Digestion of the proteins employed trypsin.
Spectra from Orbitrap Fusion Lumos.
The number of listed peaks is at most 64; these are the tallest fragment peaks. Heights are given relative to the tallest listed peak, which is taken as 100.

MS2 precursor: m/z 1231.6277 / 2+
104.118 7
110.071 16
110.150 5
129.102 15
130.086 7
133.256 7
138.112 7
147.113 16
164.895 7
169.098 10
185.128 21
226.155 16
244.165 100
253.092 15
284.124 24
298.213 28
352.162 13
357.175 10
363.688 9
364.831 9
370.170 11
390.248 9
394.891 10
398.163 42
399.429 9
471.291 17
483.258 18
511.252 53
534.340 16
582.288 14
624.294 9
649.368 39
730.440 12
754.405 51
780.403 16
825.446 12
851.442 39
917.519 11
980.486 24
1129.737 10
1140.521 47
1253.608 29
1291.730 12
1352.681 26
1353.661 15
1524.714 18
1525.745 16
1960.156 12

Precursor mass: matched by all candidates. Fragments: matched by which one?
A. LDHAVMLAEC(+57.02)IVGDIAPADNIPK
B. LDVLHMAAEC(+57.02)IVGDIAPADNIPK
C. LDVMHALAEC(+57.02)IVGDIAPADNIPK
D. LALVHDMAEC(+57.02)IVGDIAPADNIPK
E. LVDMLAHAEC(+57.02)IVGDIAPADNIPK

The answer is D, LALVHDMAEC(+57.02)IVGDIAPADNIPK. Matched b and y ions stand at 12 for A, 12 for B, 12 for C, 16 for D and 12 for E.

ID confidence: 99%
Ion assignments: y1 at 147.113, y2 at 244.165, y4 at 471.291, y7 at 754.405, y8 at 825.446, b2 at 185.128, b3 at 298.213, b5 at 534.340, b6 at 649.368, b7 at 780.403, b8 at 851.442, b9 at 980.486, b10 at 1140.521, b11 at 1253.608, b12 at 1352.681, b14 at 1524.714, y1-H2O at 129.102, y1-NH3 at 130.086, y2-H2O at 226.155, AP internal at 169.098, HD internal at 253.092, PAD internal at 284.124, VHD internal at 352.162, GDIA internal at 357.175, PADN internal at 398.163, PADNI internal at 511.252, imm H at 110.071